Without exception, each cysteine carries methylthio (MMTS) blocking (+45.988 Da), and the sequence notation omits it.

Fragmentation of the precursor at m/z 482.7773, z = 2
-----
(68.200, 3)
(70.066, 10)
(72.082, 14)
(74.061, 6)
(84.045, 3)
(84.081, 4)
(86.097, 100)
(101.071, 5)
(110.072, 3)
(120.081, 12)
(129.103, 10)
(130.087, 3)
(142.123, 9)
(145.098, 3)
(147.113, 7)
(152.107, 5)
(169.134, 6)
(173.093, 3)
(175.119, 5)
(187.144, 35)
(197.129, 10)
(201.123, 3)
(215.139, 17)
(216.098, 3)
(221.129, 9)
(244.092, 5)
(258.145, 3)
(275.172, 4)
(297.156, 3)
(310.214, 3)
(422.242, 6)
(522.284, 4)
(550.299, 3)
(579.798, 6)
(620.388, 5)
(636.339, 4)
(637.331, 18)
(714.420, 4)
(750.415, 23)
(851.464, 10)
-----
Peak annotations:
74.061	immonium T
84.045	immonium Q-NH3
84.081	immonium K-NH3
86.097	immonium L/I
101.071	immonium Q
120.081	immonium F
129.103	y1-H2O
130.087	y1-NH3
147.113	y1
187.144	a2
197.129	b2-H2O
201.123	LS internal
215.139	b2
216.098	SQ internal
258.145	y2-NH3
275.172	y2
310.214	b3-H2O
422.242	y3
550.299	y4
637.331	y5
750.415	y6
851.464	y7
ID: LTLSQFQK 0.99
PTMs: none
Theoretical neutral mass: 963.5389 Da
Precursor error: +1.2 ppm
Intensity explained: 74%
Bonds covered: 7 of 7
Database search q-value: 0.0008
Protein match: Nuclear pore complex protein Nup93 (NUP93, Q8N1F7)
Residues: 435-442
Protein's organism: Homo sapiens
Neutral mass: 963.540 Da
Residues whose order the peaks leave open: none

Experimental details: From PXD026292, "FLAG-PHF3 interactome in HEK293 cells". Sample species: Homo sapiens. Experimental condition: strain: HEK293T; material: cells (anti-FLAG immunoprecipitate); time: 48 h after transfection. The proteins were cleaved with trypsin. Setup: Q Exactive, HCD.